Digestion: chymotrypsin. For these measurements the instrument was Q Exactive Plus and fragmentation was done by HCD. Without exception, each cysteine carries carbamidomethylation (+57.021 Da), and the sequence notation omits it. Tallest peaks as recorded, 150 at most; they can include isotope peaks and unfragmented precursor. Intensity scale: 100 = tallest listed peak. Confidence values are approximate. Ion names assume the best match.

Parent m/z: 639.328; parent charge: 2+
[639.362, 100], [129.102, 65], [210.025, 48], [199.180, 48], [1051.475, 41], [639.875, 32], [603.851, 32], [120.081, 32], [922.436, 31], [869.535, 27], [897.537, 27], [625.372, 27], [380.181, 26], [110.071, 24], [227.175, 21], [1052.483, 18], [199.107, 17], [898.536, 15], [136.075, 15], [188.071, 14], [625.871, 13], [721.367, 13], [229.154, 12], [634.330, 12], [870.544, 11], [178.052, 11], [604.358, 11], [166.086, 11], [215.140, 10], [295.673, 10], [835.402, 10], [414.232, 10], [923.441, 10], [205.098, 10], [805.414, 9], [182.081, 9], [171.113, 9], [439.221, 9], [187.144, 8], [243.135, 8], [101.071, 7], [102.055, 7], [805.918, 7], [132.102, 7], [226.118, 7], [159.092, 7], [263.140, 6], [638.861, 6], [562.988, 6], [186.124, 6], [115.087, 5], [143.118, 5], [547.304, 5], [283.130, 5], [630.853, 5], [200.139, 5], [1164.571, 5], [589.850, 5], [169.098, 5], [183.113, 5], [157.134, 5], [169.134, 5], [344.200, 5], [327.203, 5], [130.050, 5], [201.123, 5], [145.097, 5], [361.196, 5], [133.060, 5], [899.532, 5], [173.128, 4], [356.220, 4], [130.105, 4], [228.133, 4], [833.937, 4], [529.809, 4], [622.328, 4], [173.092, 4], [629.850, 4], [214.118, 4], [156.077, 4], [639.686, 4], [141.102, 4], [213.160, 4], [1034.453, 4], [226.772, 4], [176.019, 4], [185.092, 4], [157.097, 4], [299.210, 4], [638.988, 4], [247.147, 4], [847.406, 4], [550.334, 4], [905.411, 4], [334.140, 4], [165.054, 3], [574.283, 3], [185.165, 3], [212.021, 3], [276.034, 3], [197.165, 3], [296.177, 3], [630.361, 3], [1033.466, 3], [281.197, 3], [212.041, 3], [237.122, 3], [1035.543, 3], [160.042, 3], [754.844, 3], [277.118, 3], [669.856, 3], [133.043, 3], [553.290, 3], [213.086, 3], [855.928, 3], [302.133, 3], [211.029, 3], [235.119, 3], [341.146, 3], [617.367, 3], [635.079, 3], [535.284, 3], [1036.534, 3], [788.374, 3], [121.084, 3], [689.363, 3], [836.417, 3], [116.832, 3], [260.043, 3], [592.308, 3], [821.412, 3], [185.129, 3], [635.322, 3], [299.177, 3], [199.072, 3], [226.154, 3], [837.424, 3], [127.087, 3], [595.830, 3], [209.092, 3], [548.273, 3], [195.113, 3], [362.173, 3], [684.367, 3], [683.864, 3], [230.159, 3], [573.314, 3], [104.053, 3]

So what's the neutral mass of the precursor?
Result 1276.641 Da; calc: (m/z − 1.00728) × 2.

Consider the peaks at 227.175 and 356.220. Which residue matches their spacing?
Gap of 129.045 observed, consistent with residue mass 129.043 for glutamate (E).

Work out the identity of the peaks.
| m/z | ion |
|---|---|
| 205.10 | y1 |
| 361.20 | y2 |
| 547.30 | y4 |
| 634.33 | y5 |
| 721.37 | y6 |
| 835.40 | y7 |
| 922.44 | y8 |
| 1051.48 | y9 |
| 1164.57 | y10 |
| 227.18 | b2 |
| 356.22 | b3 |
| 905.41 | y8-NH3 |
| 1033.47 | y9-H2O |
| 1034.45 | y9-NH3 |
| 574.28 | y10-NH3++ |
| 199.18 | a2 |
| 102.06 | imm. E |
| 159.09 | imm. W |
| 923.44 | y8 isotope |
| 1052.48 | y9 isotope |

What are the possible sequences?
LLESNSSSVRW [0.99]

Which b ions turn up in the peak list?
b2 and b3.

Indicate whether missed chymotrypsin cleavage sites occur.
Yes, 2: after L1 and L2.

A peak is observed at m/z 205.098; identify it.
The peak at m/z 205.098 belongs to y1, i.e. the last residue (W), charge 1+.